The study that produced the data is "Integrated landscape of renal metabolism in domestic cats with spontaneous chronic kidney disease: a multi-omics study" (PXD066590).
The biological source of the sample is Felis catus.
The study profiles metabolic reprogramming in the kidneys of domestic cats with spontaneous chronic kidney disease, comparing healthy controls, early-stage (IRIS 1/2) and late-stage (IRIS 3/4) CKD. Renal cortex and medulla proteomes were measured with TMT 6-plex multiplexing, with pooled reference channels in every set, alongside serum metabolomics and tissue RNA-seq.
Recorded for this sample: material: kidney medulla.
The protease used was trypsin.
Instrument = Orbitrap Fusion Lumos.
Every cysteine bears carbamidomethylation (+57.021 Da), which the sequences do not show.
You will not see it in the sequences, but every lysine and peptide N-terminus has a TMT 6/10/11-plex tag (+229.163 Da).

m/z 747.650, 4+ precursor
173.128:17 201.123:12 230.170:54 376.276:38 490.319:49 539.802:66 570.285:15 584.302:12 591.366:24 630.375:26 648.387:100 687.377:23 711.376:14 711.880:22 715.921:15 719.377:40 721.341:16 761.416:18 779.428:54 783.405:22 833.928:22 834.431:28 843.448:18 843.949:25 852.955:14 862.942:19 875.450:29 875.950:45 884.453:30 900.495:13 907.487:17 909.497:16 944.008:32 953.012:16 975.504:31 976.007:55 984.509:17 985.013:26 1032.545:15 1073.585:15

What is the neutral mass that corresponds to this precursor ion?
Computed: 2986.571 Da. Method: (m/z − 1.00728) × 4.

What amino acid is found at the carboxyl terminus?
Lysine (K)

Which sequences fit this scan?
M[Oxidation]QTDKPFDQTTISLQMGTNK
Assignment confidence: 99%

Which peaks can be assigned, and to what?
y4 at 648.387, b5(2+) at 539.802, b13-H2O(2+) isotope at 976.007, y5 at 779.428, intact tag at 230.170, y2 at 490.319, b11-H2O(2+) isotope at 875.950, b8(2+) at 719.377, y1 at 376.276, b13-H2O(2+) at 975.504, b11(2+) at 884.453, b11-H2O(2+) at 875.450, b10(2+) isotope at 834.431, b13(2+) isotope at 985.013, y4-H2O at 630.375, y3 at 591.366, b9(2+) at 783.405, b10(2+) at 833.928, y5-H2O at 761.416, y6 at 907.487, b13(2+) at 984.509, int. IS-CO at 173.128, b4 at 721.341, b14-NH3(2+) at 1032.545, int. IS at 201.123

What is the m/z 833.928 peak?
m/z 833.928, ion b10(2+), the first 10 residues (MQTDKPFDQT), charge 2+.

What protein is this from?
Calponin (CNN3, A0ABI7Y7Y3), residues 256 to 275.

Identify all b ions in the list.
b4, b5, b8, b9, b10, b11 and b13.

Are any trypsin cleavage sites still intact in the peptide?
Zero.